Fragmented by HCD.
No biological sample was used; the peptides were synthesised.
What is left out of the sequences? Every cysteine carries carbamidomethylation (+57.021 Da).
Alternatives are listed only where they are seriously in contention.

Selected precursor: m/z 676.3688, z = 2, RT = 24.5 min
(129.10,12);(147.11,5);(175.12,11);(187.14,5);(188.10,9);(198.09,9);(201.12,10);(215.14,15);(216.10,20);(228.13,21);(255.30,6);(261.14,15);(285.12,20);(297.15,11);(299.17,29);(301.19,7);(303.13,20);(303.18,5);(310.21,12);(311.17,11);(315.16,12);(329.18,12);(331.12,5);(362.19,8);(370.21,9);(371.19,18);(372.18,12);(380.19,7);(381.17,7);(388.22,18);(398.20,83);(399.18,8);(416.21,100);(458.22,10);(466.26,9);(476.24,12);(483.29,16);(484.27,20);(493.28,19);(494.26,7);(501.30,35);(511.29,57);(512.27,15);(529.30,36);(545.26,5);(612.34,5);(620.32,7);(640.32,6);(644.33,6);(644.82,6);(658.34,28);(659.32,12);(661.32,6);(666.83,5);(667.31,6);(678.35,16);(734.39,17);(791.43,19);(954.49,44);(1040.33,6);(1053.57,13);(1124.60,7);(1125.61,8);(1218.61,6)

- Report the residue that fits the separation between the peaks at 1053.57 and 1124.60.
  Taking the difference yields 71.03, in agreement with alanine (A), residue mass 71.04.

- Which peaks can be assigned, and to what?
  175.12 y1
678.35 y6
791.43 y7
954.49 y8
1053.57 y9
1124.60 y10
228.13 b2
299.17 b3
661.32 y6-NH3
1125.61 y10 13C

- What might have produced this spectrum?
  1. LNAVYLNSSSKR 99%